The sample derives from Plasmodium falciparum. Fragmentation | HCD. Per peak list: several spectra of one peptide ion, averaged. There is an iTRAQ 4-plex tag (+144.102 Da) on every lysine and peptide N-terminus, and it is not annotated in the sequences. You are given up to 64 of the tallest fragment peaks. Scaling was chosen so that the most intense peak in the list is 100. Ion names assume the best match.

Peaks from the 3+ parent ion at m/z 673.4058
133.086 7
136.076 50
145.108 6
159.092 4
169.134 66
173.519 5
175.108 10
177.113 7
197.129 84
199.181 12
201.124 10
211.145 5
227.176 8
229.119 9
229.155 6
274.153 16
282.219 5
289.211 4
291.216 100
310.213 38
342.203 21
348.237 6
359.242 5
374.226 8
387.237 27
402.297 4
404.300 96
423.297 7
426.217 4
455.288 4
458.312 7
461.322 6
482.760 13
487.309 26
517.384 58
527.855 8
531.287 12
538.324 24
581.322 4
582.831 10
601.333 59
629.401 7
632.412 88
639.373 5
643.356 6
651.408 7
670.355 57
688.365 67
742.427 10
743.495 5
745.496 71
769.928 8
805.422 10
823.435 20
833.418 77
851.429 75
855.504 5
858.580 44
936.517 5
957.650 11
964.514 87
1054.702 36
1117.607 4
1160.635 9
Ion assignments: {"y1": 291.216, "y2": 404.300, "y3": 517.384, "y4": 632.412, "y5": 745.496, "y6": 858.580, "y7": 957.650, "y8": 1054.702, "y8++": 527.855, "b1": 274.153, "b2": 387.237, "b4": 601.333, "b5": 688.365, "b6": 851.429, "b7": 964.514, "b9": 1160.635, "b5-H2O": 670.355, "b6-H2O": 833.418, "a2": 359.242, "a3": 458.312, "a6": 823.435, "a7": 936.517, "PV-CO internal": 169.134, "PV internal": 197.129, "IL-CO internal": 199.181, "LD-CO internal": 201.124, "LP internal": 211.145, "IL internal": 227.176, "LD internal": 229.119, "LPV internal": 310.213, "ILD internal": 342.203, "LPVI internal": 423.297, "ILDI internal": 455.288, "PVILD internal": 538.324, "PVILDI internal": 651.408, "Y immonium": 136.076, "whole tag": 145.108}
Peptide call: EIVDSYLPVILDIIK
Posterior probability: 99%
Mods: only the fixed ones | Residues the ladder does not order: V3-D4